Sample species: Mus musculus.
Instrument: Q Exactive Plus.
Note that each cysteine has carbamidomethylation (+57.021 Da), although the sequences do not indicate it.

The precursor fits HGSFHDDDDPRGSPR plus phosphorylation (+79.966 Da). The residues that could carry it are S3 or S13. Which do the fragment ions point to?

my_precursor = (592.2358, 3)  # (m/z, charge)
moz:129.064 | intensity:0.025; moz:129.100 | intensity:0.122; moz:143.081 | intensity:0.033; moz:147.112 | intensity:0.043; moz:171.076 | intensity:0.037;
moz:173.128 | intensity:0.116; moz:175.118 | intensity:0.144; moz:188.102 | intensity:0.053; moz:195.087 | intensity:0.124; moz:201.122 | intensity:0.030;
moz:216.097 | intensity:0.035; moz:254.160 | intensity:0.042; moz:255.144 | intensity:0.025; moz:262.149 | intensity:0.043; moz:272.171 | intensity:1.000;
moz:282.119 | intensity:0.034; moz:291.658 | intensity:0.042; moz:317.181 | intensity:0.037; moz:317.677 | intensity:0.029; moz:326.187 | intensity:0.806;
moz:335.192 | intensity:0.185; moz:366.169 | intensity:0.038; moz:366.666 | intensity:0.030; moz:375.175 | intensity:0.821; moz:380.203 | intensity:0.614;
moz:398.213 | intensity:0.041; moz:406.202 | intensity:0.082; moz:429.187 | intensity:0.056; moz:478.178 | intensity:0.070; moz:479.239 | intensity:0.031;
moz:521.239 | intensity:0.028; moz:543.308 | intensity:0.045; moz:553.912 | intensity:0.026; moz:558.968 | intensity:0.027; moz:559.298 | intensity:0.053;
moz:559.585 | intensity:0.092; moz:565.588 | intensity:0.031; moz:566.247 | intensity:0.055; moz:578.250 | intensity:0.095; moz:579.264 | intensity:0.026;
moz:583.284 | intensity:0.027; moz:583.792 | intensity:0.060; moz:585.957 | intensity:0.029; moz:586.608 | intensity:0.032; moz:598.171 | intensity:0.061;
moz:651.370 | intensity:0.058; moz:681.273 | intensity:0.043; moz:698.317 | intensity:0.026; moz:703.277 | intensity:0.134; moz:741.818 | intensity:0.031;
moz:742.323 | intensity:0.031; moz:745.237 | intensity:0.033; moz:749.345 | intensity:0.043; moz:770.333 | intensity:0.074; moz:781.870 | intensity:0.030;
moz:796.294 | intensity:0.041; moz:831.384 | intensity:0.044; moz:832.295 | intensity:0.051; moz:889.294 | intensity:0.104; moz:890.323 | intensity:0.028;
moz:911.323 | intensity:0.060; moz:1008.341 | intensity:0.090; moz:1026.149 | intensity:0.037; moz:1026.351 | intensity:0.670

Take y6²⁺ at 375.175, b8 at 911.323 and b9 at 1026.351: this evidence fits S13 and not S3. The modification is placed on S13, which gives HGSFHDDDDPRGS[Phospho]PR.

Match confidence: 99%
Fragment matches:
y2	272.17
y6²⁺	375.18
y6-H3PO4²⁺	326.19
b9	1026.35
y1	175.12
b13-H3PO4²⁺	703.28
b2	195.09
b9-H2O	1008.34
y14-H3PO4²⁺	770.33
y4-H2O	478.18
b8	911.32
y6-H3PO4	651.37
b4	429.19
b5	566.25
b6	681.27
y6	749.35
y2-H2O	254.16
y4-H3PO4	398.21
b7	796.29
y6-H2O²⁺	366.17
b3	282.12
y13-H3PO4²⁺+i	742.32
y13-H3PO4²⁺	741.82
y6-H2O²⁺+i	366.67
y2-NH3	255.14